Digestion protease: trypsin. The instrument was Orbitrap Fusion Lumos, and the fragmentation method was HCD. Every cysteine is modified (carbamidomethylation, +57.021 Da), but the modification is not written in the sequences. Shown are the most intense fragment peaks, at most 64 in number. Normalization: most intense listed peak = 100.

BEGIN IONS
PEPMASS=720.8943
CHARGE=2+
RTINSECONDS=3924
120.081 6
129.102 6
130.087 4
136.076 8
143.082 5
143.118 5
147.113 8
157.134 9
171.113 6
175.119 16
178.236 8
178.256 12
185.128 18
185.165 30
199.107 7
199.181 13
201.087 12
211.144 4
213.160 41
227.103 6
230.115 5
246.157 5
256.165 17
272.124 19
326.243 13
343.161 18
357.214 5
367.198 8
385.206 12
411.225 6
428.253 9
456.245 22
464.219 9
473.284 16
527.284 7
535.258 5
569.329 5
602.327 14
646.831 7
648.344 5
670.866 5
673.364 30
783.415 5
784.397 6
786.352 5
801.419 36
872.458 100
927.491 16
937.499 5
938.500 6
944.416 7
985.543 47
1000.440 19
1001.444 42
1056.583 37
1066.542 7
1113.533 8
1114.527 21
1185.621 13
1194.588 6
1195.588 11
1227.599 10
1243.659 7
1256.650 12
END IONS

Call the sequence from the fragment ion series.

The precursor at m/z 720.8943, charge 2+, has a neutral mass of 1439.774 Da.

y series (read from the C-terminus; start 19.018, water plus a proton):
y1 175.119: +156.101 = R
y2 246.157: +71.038 = A
y? 473.284: +227.127 = tentatively A + R, or L/I + N, or Q + V, order unknown
y? 602.327: +129.043 = E
y? 673.364: +71.037 = A
y? 801.419: +128.055 = Q
y? 872.458: +71.039 = A
y? 985.543: +113.085 = L/I
y? 1056.583: +71.040 = A
y? 1185.621: +129.038 = E
y? 1256.650: +71.029 = A
Last y ion to whole peptide (MH+): 184.13 = tentatively A + L/I, order unknown

b series from the N-terminal end, starting value H+ (1.007):
b2 185.128: +184.121 = tentatively A + L/I, order unknown
b3 256.165: +71.037 = A
b4 385.206: +129.041 = E
b5 456.245: +71.039 = A
b6 569.329: +113.084 = L/I

From these steps alone: (184.121 Da)AEALAQAE(227.127 Da)AR. Leu and Ile weigh the same, so both are written L.

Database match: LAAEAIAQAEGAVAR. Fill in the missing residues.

184.121 = LA (calculated 184.121)
227.127 = GAV (calculated 227.127)
Peptide mass: 1439.773 Da (calculated).

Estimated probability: 0.99
Identified fragments:
ion	m/z
y9	872.458
y10	985.543
y11	1056.583
y8	801.419
y7	673.364
b5	456.245
int AAE	272.124
int AAEA	343.161
b2	185.128
b3	256.165
y5	473.284
y1	175.119
y6	602.327
y12	1185.621
int AE	201.087
b4	385.206
y13	1256.650
a2	157.134
a5	428.253
b4-H2O	367.198
y8-NH3	784.397
int AV	171.113
y8-H2O	783.415
a4	357.214
y2	246.157
b6	569.329
int AA	143.082
int AV-CO	143.118